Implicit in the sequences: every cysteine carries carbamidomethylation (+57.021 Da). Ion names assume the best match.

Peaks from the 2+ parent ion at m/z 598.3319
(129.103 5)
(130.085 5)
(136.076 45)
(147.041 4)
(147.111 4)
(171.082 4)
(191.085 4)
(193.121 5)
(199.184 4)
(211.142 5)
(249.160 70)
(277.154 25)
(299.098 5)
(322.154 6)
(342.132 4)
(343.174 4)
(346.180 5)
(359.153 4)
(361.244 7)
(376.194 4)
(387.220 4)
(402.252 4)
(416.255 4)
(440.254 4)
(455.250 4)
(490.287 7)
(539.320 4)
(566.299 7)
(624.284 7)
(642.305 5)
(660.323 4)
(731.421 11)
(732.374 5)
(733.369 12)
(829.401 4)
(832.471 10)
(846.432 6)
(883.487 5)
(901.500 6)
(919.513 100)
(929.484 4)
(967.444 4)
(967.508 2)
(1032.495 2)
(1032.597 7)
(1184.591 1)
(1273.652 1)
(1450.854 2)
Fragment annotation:
y1-H2O: 129.103
y1-NH3: 130.085
immonium Y: 136.076
y1: 147.111
a2: 249.160
b2: 277.154
b3-H2O: 346.180
internal-QET: 359.153
y3: 361.244
y4: 490.287
y6: 731.421
y7: 832.471
y8-H2O: 901.500
y8: 919.513
y9: 1032.597
Putative IDs:
* YISTLQETLK | secure, 99%
Error: -0.3 ppm | Intensity explained: 69% | Protein match: Conserved oligomeric Golgi complex subunit 7 (LOC101499811, A0A1S2YKX6) | Position in protein: 489-498 | Organism: Cicer arietinum | Order not shown by the fragments: L5-Q6, T8-L9

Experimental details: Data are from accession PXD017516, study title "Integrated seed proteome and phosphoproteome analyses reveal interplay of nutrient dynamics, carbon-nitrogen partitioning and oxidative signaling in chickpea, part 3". Biological source: Cicer arietinum. The sample was digested using trypsin. The mass spectrometer was TripleTOF 6600.